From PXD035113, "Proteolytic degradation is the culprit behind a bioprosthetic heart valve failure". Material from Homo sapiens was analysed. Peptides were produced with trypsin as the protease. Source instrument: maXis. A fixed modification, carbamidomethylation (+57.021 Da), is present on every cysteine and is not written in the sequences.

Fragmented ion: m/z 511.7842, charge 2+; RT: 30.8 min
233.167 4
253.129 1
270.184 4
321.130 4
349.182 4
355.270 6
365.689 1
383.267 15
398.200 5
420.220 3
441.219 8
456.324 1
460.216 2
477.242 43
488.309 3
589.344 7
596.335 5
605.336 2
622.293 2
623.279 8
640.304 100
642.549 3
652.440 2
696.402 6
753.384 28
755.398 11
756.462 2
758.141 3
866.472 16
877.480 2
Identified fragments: no ion series assigned
Peptide matches: no peptide assigned
Observed mass: 1021.554 Da